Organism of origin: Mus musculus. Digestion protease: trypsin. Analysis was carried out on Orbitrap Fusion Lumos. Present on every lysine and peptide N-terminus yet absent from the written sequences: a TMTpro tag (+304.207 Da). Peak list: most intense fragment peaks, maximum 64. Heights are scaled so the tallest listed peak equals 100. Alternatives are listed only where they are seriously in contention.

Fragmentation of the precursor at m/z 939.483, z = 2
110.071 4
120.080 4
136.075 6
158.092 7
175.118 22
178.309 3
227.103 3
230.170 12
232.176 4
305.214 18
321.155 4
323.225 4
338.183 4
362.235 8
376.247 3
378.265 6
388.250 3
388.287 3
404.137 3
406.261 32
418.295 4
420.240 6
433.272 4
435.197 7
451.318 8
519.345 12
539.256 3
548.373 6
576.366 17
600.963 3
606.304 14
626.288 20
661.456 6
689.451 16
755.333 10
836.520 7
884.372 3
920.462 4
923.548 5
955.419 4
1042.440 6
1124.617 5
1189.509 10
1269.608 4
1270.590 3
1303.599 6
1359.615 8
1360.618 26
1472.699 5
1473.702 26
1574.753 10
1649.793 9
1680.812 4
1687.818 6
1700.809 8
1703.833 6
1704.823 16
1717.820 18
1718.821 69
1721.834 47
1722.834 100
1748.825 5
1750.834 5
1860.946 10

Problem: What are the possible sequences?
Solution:
1. TIGIFSAEESSNYR [99%]

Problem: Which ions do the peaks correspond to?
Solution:
406.261,b1
175.118,y1
626.288,y5
305.214,cleaved tag
576.366,b3
689.451,b4
519.345,b2
755.333,y6
1189.509,y10
1359.615,y12
435.197,y3-NH3
158.092,y1-NH3
836.520,b5
136.075,imm(Y)
1042.440,y9
1703.833,b13
661.456,a4
548.373,a3
378.265,a1
923.548,b6
1472.699,y13
955.419,y8
120.080,imm(F)
321.155,y2-NH3
338.183,y2
539.256,y4
884.372,y7

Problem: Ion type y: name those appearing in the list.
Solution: y1, y2, y4, y5, y6, y7, y8, y9, y10, y12 and y13.

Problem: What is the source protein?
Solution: CD177 antigen (Cd177, Q8R2S8), residues 765 to 778.

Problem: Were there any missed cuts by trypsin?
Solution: None were missed.

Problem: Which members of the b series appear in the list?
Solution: b1, b2, b3, b4, b5, b6 and b13.